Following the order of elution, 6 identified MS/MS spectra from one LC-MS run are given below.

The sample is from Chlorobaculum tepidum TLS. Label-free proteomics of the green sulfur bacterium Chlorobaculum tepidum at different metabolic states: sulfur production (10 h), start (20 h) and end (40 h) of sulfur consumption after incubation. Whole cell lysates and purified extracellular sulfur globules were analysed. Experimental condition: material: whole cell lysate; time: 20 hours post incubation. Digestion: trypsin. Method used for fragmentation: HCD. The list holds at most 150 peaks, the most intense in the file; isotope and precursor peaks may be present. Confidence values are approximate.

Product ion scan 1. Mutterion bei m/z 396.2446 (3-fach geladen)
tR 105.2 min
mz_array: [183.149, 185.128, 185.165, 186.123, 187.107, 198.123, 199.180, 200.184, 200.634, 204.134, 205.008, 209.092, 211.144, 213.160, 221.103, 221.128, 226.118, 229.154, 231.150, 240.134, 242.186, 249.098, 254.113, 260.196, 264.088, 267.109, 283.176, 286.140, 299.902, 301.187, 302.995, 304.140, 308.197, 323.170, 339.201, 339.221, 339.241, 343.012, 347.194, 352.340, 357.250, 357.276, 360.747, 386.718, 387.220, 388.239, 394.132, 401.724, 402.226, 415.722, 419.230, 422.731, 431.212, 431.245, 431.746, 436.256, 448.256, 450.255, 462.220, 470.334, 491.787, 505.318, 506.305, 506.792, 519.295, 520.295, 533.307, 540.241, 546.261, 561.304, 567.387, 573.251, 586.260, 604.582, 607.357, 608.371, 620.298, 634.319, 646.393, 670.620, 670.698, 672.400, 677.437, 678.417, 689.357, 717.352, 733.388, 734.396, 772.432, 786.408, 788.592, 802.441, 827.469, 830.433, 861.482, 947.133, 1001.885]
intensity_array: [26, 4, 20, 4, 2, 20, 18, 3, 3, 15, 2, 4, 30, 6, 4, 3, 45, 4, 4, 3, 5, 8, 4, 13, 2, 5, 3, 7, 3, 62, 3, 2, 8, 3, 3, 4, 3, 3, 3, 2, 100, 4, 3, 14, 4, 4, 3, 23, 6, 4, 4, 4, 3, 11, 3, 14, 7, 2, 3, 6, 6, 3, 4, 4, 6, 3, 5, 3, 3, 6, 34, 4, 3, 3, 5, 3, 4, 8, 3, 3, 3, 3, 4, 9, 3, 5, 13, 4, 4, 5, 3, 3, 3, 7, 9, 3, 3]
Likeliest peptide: VIIKVDAFPGK (confident)
PTMs: none
Monoisotopic mass: 1185.7121 Da
Precursor error: -0.1 ppm
Organism: Chlorobaculum tepidum
Peak identities: y2 204.134, y3 301.187, y4 448.256, y5 519.295, y6 634.319, y7 733.388, y8 861.482, y8++ 431.245, b2 213.160, y2-H2O 186.123, y2-NH3 187.107, y3-H2O 283.176, y8-NH3++ 422.731, a2 185.165, VDA internal 286.140, y8++ isotope 431.746, y5 isotope 520.295, y7 isotope 734.396

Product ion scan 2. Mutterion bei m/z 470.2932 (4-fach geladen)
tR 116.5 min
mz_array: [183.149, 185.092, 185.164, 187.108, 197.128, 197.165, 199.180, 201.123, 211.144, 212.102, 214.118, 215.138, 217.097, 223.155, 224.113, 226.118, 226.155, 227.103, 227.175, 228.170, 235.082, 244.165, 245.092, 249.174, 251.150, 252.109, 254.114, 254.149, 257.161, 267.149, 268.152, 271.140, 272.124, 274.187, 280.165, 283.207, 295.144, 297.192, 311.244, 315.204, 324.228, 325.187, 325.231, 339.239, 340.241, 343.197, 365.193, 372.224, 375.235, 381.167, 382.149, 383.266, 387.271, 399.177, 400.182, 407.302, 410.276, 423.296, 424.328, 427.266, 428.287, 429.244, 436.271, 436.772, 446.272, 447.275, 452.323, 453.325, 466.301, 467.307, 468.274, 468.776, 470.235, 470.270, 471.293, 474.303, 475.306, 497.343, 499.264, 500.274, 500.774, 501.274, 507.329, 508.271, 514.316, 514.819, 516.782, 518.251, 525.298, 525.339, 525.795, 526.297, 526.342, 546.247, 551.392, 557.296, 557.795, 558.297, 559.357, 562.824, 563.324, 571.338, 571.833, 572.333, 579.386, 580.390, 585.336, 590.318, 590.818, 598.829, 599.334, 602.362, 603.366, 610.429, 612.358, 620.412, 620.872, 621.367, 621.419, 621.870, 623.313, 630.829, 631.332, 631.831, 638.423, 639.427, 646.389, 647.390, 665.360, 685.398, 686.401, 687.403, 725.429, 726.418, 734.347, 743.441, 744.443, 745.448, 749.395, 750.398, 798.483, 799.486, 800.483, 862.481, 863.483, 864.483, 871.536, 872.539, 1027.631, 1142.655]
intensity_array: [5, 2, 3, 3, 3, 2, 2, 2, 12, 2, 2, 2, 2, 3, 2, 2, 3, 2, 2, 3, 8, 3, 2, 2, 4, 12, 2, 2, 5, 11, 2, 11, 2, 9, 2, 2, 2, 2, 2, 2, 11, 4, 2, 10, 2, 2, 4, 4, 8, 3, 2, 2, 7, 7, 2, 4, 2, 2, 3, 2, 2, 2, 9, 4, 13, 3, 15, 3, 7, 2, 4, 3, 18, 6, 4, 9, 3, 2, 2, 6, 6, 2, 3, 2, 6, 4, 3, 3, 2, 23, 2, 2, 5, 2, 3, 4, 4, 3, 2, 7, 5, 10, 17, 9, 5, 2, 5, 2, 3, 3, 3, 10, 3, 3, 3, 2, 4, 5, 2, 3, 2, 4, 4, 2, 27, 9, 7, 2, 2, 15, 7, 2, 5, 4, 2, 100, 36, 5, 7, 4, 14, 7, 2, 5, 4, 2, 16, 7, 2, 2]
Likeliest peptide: SVKPLIVNGVKPSIATVR (confident)
PTMs: none
Monoisotopic mass: 1877.1462 Da
Precursor error: -1.3 ppm
Organism: Chlorobaculum tepidum
Peak identities: y2 274.187, y3 375.235, y4 446.272, y5 559.357, y6 646.389, y7 743.441, y7++ 372.224, y8 871.536, y8++ 436.271, y10 1027.631, y10++ 514.316, y11++ 571.338, y12++ 620.872, b2 187.108, b3 315.204, b5 525.339, b6 638.423, y2-NH3 257.161, y4-NH3 429.244, y7-H2O 725.429, y7-NH3 726.418, y8-H2O++ 427.266, y11-NH3++ 562.824, y12-NH3++ 612.358, b3-H2O 297.192, b5-H2O 507.329, b6-H2O 620.412, a5 497.343, a6 610.429, PL-CO internal 183.149, PS internal 185.092, LI-CO internal 199.180, SI internal 201.123, PL internal 211.144, VN internal 214.118, KP internal 226.155, LI internal 227.175, VK internal 228.170, VNG internal 271.140, PLI internal 324.228, KPL internal 339.239, PLIV internal 423.296, KPLI internal 452.323, PLI internal isotope 325.231, KPL internal isotope 340.241, y8++ isotope 436.772, y4 isotope 447.275, KPLI internal isotope 453.325, y10++ isotope 514.819, b5 isotope 526.342, y11-NH3++ isotope 563.324, b6-H2O isotope 621.419, b6 isotope 639.427, y6 isotope 647.390, y7 isotope 744.443, y7 2nd isotope 745.448, y8 isotope 872.539
Another precursor seems to contribute: FFNHLM[Oxidation]QSIVR, charge 3, m/z 469.91; its peaks: b2 295.144, y3 387.271, y4 474.303, b4 546.247, y5 602.362, y6 749.395, y7 862.481

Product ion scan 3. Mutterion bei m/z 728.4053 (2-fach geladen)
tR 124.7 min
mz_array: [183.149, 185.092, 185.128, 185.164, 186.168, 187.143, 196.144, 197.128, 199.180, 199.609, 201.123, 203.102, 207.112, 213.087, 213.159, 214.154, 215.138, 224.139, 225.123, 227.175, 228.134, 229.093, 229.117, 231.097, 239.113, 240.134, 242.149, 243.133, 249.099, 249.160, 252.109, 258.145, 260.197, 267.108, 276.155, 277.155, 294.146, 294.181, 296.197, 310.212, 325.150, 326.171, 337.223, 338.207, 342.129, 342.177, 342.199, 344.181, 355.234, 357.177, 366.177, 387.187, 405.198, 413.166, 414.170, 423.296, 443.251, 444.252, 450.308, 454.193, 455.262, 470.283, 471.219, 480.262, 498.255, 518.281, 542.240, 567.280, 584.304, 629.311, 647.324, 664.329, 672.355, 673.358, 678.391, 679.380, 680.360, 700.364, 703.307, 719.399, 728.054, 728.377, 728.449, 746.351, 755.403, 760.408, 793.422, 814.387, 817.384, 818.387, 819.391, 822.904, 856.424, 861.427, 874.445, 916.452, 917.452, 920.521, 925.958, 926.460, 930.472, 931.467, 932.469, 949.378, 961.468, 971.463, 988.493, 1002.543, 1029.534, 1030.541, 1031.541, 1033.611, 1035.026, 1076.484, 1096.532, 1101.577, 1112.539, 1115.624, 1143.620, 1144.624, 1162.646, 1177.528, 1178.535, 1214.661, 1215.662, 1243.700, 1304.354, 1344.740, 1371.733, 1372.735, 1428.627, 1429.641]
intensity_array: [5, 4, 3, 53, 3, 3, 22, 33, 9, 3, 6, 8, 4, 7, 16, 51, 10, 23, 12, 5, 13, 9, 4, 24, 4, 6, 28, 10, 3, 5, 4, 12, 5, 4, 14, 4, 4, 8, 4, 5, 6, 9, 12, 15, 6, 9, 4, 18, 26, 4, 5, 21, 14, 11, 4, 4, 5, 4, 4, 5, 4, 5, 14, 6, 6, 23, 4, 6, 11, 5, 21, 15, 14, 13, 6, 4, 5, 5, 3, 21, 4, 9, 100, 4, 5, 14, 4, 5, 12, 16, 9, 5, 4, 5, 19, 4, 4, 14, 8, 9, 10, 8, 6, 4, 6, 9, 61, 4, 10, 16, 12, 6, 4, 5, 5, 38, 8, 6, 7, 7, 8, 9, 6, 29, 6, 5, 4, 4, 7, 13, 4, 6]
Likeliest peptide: QLLINNLEIEEK (confident)
PTMs: none
Monoisotopic mass: 1454.7981 Da
Precursor error: -1.4 ppm
Organism: Chlorobaculum tepidum
Peak identities: y2 276.155, y3 405.198, y4 518.281, y5 647.324, y6 760.408, y7 874.445, y8 988.493, y9 1101.577, y10 1214.661, b2 242.149, b3 355.234, y2-H2O 258.145, y3-H2O 387.187, y5-H2O 629.311, y8-NH3 971.463, b2-H2O 224.139, b2-NH3 225.123, b3-H2O 337.223, b3-NH3 338.207, b4-H2O 450.308, b6-H2O 678.391, b6-NH3 679.380, b8-H2O 920.521, b9-H2O 1033.611, b10-H2O 1162.646, a2 214.154, parent-H2O++ 719.399, LL-CO internal 199.180, LE-CO internal 215.138, LL internal 227.175, IN internal 228.134, NN internal 229.093, LE internal 243.133, INN internal 342.177, NLE internal 357.177, LINN internal 455.262, NNLE internal 471.219, y10 isotope 1215.662
Another precursor seems to contribute: VITELVVNHTSDQHEWFK, charge 3, m/z 728.04; its peaks: b2 213.159, y2 294.181, b4 443.251, y3 480.262, y8 1076.484, y9 1177.528, y11 1428.627

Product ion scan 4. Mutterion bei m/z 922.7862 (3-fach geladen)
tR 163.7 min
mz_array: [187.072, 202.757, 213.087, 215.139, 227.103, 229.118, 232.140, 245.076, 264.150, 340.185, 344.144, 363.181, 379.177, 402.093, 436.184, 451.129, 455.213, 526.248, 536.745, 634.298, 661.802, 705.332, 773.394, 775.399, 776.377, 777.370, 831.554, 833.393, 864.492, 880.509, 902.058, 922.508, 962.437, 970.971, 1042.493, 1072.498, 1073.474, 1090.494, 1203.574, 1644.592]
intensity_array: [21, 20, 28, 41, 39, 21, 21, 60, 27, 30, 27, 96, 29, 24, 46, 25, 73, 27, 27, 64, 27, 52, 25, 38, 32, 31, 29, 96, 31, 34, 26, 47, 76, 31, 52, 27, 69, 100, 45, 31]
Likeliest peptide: KIPELDALTM[Oxidation]SYNAIQEGAAGVDMGR (probable)
PTMs: oxidation on M10
Monoisotopic mass: 2765.3364 Da
Precursor error: +0.1 ppm
Organism: Chlorobaculum tepidum
Peak identities: y2 232.140, y3 363.181, y6 634.298, y7 705.332, y8 776.377, y9 833.393, y10 962.437, y11 1090.494, y12 1203.574, b8 880.509, y11-NH3 1073.474, y11-H2O++ 536.745, b6-NH3++ 340.185, b14-H2O++ 773.394, DA internal 187.072, LT internal 215.139, PE internal 227.103, LD internal 229.118, SYNA internal 436.184, PELD internal 455.213, PELDA internal 526.248

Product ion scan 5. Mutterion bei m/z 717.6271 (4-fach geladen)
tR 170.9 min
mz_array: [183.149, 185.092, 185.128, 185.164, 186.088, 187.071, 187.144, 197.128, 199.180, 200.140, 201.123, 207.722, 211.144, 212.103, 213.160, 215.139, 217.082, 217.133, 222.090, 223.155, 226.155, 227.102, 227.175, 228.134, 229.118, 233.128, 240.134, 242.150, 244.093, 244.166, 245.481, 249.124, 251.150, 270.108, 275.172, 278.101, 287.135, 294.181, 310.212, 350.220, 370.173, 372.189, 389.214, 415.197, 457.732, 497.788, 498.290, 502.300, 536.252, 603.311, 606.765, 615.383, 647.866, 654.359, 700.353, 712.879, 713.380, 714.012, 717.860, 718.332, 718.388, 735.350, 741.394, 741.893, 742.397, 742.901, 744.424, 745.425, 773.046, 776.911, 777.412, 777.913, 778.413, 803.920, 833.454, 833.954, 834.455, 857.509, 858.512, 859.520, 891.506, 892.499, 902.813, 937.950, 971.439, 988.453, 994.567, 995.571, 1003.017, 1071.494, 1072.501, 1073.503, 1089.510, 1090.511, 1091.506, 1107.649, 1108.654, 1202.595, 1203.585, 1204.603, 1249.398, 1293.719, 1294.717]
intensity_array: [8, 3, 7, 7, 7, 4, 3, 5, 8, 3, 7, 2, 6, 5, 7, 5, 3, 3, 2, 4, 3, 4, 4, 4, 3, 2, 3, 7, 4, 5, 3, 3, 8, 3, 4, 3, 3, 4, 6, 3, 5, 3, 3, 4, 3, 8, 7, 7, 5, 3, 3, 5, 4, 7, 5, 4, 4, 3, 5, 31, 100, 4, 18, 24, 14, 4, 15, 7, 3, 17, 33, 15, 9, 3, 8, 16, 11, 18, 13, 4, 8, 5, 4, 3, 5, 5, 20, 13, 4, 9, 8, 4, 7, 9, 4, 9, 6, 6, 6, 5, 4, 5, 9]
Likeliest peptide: VKTDEETGQTLIAGMGELHLEILVDR (confident)
PTMs: none
Monoisotopic mass: 2866.4746 Da
Precursor error: +1.6 ppm
Organism: Chlorobaculum tepidum
Peak identities: y3 389.214, y4 502.300, y5 615.383, y6 744.424, y7 857.509, y8 994.567, y8++ 497.788, y9 1107.649, y11 1293.719, y12++ 712.879, y13++ 741.394, y14++ 776.911, y15++ 833.454, b9 988.453, b10 1089.510, b11 1202.595, y3-NH3 372.189, b2-NH3 211.144, b9-NH3 971.439, b10-H2O 1071.494, b10-H2O++ 536.252, IAG internal 242.150, TGQ internal 287.135, y8++ isotope 498.290, y12++ isotope 713.380, y13++ isotope 741.893, y13++ 2nd isotope 742.397, y13++ 3rd isotope 742.901, y6 isotope 745.425, y14++ isotope 777.412, y14++ 2nd isotope 777.913, y14++ 3rd isotope 778.413, y7 isotope 858.512, y7 2nd isotope 859.520, y8 isotope 995.571, b10-H2O isotope 1072.501, b10-H2O 2nd isotope 1073.503, b10 isotope 1090.511, b10 2nd isotope 1091.506, y9 isotope 1108.654

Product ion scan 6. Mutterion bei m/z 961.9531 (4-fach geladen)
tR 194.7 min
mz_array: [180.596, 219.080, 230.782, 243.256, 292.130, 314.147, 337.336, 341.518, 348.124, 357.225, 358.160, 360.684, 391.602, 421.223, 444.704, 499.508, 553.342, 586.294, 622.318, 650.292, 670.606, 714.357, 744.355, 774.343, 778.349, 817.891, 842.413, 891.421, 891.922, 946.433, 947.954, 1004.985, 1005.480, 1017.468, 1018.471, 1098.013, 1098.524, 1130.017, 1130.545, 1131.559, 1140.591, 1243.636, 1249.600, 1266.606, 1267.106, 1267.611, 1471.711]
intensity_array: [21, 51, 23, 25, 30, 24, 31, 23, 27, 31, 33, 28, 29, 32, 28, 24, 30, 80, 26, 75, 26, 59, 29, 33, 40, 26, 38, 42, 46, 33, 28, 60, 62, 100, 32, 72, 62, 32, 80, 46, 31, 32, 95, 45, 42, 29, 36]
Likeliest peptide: DMTGQQIKDILEDVADNLFNRDPFYQQGGDM[Oxidation]VR (probable)
PTMs: oxidation on M31
Monoisotopic mass: 3843.7832 Da
Precursor error: +0.0 ppm
Organism: Chlorobaculum tepidum
Peak identities: y3 421.223, y6 650.292, y7 778.349, y19++ 1130.017, b3 348.124, b7 774.343, b9 1017.468, b10 1130.545, b11 1243.636, b11++ 622.318, b13++ 744.355, b22++ 1266.606, y3-CH4SO 357.225, y6-CH4SO 586.294, y7-CH4SO 714.357, y8-CH4SO 842.413, y8-H2O++ 444.704, y9-CH4SO 1005.480, y11-CH4SO 1249.600, y19-CH4SO++ 1098.013, a2 219.080, GQQ internal 314.147, LED internal 358.160, b9 isotope 1018.471, y19-CH4SO++ isotope 1098.524, b22++ isotope 1267.106, b22++ 2nd isotope 1267.611